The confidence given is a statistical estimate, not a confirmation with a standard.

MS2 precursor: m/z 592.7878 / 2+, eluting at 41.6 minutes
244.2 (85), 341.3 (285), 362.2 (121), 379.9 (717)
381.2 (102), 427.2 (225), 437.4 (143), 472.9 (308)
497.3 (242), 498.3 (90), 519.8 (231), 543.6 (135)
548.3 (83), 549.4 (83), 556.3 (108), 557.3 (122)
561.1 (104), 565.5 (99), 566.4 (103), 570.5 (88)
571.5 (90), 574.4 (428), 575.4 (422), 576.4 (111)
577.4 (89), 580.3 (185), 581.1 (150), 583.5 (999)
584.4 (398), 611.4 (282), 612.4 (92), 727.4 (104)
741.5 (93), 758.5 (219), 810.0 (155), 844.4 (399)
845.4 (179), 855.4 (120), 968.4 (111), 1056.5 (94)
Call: [Gln->pyro-Glu]-QEADFNRPPK, probability 0.99
PTMs: cyclisation to pyroglutamate on the N-terminus | Share of listed intensity explained: 65% | Bond coverage: 8 of 9 | Order not fixed by the main ion series: Q1-E2
Assigned peaks: y2 (244.2), y3 (341.3), y4 (497.3), y5 (611.4), y6 (758.5), y6++ (379.9), y7++ (437.4), y8++ (472.9), b4 (427.2), b5 (574.4), b7 (844.4), b9++ (519.8), y6-NH3 (741.5), y9-NH3 (1056.5), b5-H2O (556.3), b5-NH3 (557.3), precursor-H2O++ (583.5), y4 iso1 (498.3), y5 iso1 (612.4), b7 iso1 (845.4)

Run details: Biological source: Magallana gigas. Sample details: material: gill mitochondria; extract: phosphoprotein-enriched mitochondrial proteins. The proteins had been digested by trypsin. Fragmentation method: CID. Fragment tolerance: 0.5 m/z.